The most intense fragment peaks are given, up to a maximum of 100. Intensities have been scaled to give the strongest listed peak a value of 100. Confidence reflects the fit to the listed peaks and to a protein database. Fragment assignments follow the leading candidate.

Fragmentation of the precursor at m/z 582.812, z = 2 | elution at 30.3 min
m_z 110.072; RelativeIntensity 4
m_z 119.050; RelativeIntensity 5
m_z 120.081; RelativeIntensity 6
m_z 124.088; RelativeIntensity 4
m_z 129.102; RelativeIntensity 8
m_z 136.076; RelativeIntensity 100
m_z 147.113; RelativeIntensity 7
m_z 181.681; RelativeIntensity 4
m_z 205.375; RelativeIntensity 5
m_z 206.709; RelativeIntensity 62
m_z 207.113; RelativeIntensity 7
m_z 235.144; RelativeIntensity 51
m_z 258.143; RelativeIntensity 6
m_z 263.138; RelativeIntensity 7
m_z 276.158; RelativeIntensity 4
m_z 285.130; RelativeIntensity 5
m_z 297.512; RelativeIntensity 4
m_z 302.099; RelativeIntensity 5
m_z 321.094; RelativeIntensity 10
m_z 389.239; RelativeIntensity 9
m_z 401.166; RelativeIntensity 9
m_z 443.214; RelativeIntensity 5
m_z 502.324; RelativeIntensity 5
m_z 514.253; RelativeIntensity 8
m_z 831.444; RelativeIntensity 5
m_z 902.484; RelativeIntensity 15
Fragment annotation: 147.113 y1 +K; 276.158 y2 +E; 389.239 y3 +I; 502.324 y4 +L; 831.444 y7 +DDV; 902.484 y8 +A; 263.138 b2 +VY; 129.102 y1-H2O; 258.143 y2-H2O; 235.144 a2; 302.099 int. ADD; 401.166 int. ADDV; 443.214 int. DDVL; 136.076 imm Y
Best candidate: VYADDVLIEK
Confidence: 0.99
Modified residues: none | Chemical formula: C53H85N11O18 | Calculated monoisotopic mass: 1163.6074 Da | Bond coverage: 6 of 9 | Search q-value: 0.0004 | From protein: tRNA-splicing ligase RtcB (rtcB, Q8U0H4) | Protein's organism: Pyrococcus furiosus | Neutral mass: 1163.609 Da

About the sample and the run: The sample was obtained from Pyrococcus furiosus. Sample details: strain: HisOnly; material: His-tag affinity eluate from cell lysate; genotype: plasmid expressing 6xHis-tag only; treatment: pulldown bait: His-tag only (control); time: 12 hours growth; medium: half-strength SME with yeast extract, peptone, pyruvate; setting: 95 °C, anaerobic. Proteolysis: trypsin. The measurements were made on Q Exactive HF.